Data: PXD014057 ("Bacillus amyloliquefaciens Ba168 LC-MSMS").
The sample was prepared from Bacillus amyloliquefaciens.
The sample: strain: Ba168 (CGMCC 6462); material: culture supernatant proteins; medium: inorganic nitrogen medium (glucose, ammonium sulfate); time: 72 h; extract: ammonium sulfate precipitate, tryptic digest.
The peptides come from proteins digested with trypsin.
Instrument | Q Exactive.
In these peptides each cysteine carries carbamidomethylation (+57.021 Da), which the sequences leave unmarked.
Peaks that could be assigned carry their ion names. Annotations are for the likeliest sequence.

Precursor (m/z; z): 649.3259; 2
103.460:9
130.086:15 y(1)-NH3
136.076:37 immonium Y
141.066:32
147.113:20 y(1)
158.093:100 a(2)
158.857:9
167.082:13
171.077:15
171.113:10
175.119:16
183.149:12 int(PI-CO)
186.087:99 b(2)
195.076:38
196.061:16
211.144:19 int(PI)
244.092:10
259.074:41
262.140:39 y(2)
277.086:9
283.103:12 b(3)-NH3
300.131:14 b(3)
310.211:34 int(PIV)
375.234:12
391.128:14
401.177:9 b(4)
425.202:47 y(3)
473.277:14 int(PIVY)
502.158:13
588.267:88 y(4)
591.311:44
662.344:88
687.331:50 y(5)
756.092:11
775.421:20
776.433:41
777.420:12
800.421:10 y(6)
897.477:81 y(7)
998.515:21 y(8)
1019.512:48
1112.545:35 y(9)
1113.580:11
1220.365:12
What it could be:
* NANTPIVYYDK (prob. 99%)
Molecular formula: C59H88N14O19
Error: +1.7 ppm
Bonds covered: 9 of 10
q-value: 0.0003
Observed mass: 1296.637 Da
Stretches of unproven order: N1-A2